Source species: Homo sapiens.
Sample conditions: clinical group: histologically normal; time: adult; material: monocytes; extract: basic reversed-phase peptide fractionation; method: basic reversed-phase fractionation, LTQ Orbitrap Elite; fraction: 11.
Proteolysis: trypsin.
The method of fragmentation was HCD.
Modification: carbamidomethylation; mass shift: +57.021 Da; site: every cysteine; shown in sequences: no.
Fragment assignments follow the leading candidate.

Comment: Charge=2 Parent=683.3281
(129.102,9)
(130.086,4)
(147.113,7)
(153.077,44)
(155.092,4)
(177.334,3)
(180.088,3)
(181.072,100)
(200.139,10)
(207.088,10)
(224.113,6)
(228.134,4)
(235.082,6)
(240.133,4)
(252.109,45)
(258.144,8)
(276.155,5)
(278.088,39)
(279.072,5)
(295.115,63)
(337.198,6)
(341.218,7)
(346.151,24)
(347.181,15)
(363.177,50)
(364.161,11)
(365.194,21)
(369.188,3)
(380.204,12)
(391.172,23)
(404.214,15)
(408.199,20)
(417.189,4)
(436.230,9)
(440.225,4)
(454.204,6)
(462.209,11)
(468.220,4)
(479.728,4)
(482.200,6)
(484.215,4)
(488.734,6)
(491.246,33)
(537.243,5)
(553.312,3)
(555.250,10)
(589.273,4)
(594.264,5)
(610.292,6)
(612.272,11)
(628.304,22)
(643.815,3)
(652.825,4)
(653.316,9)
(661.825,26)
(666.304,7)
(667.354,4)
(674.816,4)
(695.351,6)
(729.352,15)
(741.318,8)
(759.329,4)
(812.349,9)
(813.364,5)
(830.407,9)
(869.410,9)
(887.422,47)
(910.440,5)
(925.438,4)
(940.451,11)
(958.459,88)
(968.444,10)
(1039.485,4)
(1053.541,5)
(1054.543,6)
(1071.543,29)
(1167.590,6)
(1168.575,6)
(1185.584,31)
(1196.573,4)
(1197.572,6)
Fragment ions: 147.113 is y1 +K, 276.155 is y2 +E, 404.214 is y4 +GA, 491.246 is y5 +S, 628.304 is y6 +H, 729.352 is y7 +T, 830.407 is y8 +T, 887.422 is y9 +G, 958.459 is y10 +A, 479.728 is y10^2, 1071.543 is y11 +I, 1185.584 is y12 +N, 181.072 is b1 +(+43.01)-H, 295.115 is b2 +N, 408.199 is b3 +I, 129.102 is y1-H2O, 130.086 is y1-NH3, 258.144 is y2-H2O, 610.292 is y6-H2O, 869.410 is y9-H2O, 940.451 is y10-H2O, 1053.541 is y11-H2O, 278.088 is b2-NH3, 391.172 is b3-NH3, 462.209 is b4-NH3, 537.243 is b11-NH3^2, 153.077 is a1, 380.204 is a3, 674.816 is precursor-NH3^2, 200.139 is internal NI-CO, 228.134 is internal NI, 1054.543 is y11-H2O isotope
Interpretation: (+43.01)-HNIAGTTHSGAEK - high
Calculated monoisotopic mass: 1364.6433 Da
Precursor mass error: -1.2 ppm
Intensity explained: 62%
Backbone bonds with an ion: 11 of 12
Organism: Homo sapiens
Precursor neutral mass: 1364.642 Da